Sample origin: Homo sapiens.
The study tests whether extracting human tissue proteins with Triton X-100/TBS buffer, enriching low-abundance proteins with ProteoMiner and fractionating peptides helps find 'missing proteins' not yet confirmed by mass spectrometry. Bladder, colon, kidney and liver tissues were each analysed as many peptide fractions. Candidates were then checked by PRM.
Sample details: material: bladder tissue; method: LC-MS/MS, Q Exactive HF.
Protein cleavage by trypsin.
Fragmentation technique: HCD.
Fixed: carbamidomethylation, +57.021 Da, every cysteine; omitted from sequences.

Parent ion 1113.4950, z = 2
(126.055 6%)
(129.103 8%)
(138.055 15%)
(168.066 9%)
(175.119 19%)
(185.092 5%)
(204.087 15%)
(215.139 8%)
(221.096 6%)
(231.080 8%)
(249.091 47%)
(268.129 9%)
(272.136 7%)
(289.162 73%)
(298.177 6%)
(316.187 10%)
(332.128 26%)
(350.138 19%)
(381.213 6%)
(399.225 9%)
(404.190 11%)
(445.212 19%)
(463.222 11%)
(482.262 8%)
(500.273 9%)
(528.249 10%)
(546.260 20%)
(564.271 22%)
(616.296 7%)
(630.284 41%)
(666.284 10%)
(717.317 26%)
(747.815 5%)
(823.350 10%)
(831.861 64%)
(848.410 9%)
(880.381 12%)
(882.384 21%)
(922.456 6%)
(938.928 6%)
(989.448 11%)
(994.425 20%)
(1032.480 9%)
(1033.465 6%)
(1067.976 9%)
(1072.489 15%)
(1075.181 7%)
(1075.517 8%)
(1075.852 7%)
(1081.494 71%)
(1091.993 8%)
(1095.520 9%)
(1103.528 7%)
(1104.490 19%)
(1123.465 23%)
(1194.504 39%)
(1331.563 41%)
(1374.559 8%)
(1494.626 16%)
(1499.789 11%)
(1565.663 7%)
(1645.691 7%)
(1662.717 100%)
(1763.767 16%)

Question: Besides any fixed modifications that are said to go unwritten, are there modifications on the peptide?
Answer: Yes - oxidation on M1.

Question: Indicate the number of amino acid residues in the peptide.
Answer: 19 residues in total.

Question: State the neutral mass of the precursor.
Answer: Result 2224.975 Da; calc: (m/z − 1.00728) × 2.

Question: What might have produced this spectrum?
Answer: M(ox)TTLTPAYHAENYSPEDNR
Match confidence: 0.99

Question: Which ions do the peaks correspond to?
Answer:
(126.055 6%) ?
(129.103 8%) ?
(138.055 15%) ?
(168.066 9%) ?
(175.119 19%) y1
(185.092 5%) b2-64
(204.087 15%) ?
(215.139 8%) internal TL
(221.096 6%) a2
(231.080 8%) b2-18
(249.091 47%) b2
(268.129 9%) ?
(272.136 7%) y2-17
(289.162 73%) y2
(298.177 6%) internal TTL-18
(316.187 10%) internal TTL
(332.128 26%) b3-18
(350.138 19%) b3
(381.213 6%) ?
(399.225 9%) b4-64
(404.190 11%) y3
(445.212 19%) b4-18
(463.222 11%) b4
(482.262 8%) ?
(500.273 9%) b5-64
(528.249 10%) ?
(546.260 20%) b5-18
(564.271 22%) b5
(616.296 7%) ?
(630.284 41%) y5
(666.284 10%) y11^2
(717.317 26%) y6
(747.815 5%) y12^2
(823.350 10%) y14-17^2
(831.861 64%) y14^2
(848.410 9%) ?
(880.381 12%) y7
(882.384 21%) y15^2
(922.456 6%) ?
(938.928 6%) y16^2
(989.448 11%) y17^2
(994.425 20%) y8
(1032.480 9%) b9
(1033.465 6%) ?
(1067.976 9%) ?
(1072.489 15%) ?
(1075.181 7%) ?
(1075.517 8%) ?
(1075.852 7%) ?
(1081.494 71%) precursor-64^2
(1091.993 8%) ?
(1095.520 9%) ?
(1103.528 7%) b10
(1104.490 19%) precursor-18^2
(1123.465 23%) y9
(1194.504 39%) y10
(1331.563 41%) y11
(1374.559 8%) ?
(1494.626 16%) y12
(1499.789 11%) ?
(1565.663 7%) y13
(1645.691 7%) y14-17
(1662.717 100%) y14
(1763.767 16%) y15

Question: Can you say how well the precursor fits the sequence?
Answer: Error in ppm: +2.7 (calculated m/z 1113.4920).

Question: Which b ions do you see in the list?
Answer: b2, b3, b4, b5, b9 and b10.

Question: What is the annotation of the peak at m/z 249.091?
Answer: Ion b2 is the peak at m/z 249.091: the first 2 residues (MT), charge 1+.

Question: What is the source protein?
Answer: Glutamine-dependent NAD(+) synthetase (NADSYN1, Q6IA69), residues 650 to 668.